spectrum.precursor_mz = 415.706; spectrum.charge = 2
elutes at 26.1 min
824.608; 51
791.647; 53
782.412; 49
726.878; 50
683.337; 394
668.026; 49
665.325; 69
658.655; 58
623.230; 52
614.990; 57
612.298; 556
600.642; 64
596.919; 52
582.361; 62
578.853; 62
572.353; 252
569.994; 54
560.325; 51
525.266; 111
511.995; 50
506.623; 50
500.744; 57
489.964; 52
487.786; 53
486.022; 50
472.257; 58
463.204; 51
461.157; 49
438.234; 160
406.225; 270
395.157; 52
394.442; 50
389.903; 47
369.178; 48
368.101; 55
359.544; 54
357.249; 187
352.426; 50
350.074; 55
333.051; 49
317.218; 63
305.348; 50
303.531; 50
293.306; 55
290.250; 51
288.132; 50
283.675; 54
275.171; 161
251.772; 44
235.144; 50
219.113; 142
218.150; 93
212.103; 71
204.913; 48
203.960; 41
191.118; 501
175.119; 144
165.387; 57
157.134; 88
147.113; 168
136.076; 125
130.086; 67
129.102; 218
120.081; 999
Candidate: FASSYGAK (near certain, 99%)
Elemental formula: C38H55N9O12; Monoisotopic mass: 829.3970 Da; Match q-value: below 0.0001; From protein: glutathione-disulfide reductase (CHLRE_09g396252v5, A0A2K3DEK4); Organism: Chlamydomonas reinhardtii; Precursor neutral mass: 829.397 Da; Order not shown by the fragments: none
Marked peaks:
- 147.113: y1
- 218.150: y2
- 275.171: y3
- 438.234: y4
- 525.266: y5
- 612.298: y6
- 683.337: y7
- 219.113: b2
- 129.102: y1-H2O
- 130.086: y1-NH3
- 665.325: y7-H2O
- 288.132: b3-H2O
- 191.118: a2
- 395.157: internal SSYG
- 120.081: Imm-F
- 136.076: Imm-Y

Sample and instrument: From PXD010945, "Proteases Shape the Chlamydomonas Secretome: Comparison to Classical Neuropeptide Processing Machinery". Taxonomy: Chlamydomonas reinhardtii. Experimental condition: material: soluble secretome of mating gametes; extract: SDS-PAGE gel slice, tryptic digest. Enzyme used for proteolysis: trypsin. Spectra from Orbitrap Fusion.